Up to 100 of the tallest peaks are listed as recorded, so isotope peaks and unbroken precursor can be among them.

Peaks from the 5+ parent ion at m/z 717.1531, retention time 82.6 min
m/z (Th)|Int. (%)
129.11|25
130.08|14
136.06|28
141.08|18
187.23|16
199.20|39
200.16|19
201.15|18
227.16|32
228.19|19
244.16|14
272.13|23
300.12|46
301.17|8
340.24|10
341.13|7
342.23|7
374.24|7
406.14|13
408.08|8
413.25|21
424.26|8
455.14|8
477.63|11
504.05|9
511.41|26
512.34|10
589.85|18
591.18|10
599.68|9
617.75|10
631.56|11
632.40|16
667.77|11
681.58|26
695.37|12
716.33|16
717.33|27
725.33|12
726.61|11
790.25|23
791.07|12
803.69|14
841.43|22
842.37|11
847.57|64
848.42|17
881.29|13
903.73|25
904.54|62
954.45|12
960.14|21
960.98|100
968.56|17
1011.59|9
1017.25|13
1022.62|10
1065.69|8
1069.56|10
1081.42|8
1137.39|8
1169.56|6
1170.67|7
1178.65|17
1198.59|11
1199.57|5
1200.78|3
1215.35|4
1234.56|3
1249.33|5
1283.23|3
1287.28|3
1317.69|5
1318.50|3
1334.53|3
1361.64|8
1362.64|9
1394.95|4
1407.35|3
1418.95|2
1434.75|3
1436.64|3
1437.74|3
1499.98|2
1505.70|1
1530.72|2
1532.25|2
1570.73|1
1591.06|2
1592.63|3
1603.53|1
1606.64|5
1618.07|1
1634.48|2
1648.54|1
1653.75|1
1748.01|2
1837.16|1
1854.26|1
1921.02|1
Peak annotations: y3 374.24, y4 511.41, y7 841.43, y8 954.45, y9 1069.56, y10 1198.59, y11 1361.64, y11^2 681.58, y13 1606.64, y16^2 968.56, y19^2 1137.39, b2 300.12, b3 413.25, b11 1436.64, b14 1748.01, y1-H2O 129.11, y21-H2O^3 847.57, a2 272.13, b22-NH3^2 or b22-H2O^2 1362.64, imm. Y 136.06, y4 isotope 512.34, y7 isotope 842.37, y10 isotope 1199.57, b11 isotope 1437.74
Call: LWLFGYDEQRQPLTVENMYEDISQDHVKK [high]
Calculated monoisotopic mass: 3580.7297 Da | Error: -0.2 ppm | Intensity explained: 32% | Precursor neutral mass: 3580.729 Da | Stretches of unproven order: L1-W2, F4-R10, P12-L13, V15-E16, N17-M18, S23-D25, V27-K29

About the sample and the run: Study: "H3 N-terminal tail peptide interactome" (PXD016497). Species: Xenopus laevis. Streptavidin beads carrying biotinylated H3.3 tail peptides incubated with interphase or mitotic egg extracts, washed, on-bead trypsin/LysC digestion, C18 StageTip desalting; RSLCnano nanoLC coupled to an Orbitrap Fusion Tribrid; Sequest HF search (Proteome Discoverer). Recorded for this sample: material: egg extract; extract: biotinylated H3.3 N-terminal tail peptide pull-down, streptavidin beads. Cleavage enzyme: trypsin. Fragmented using HCD. Fragments were measured at unit resolution, so match them within 0.5 m/z.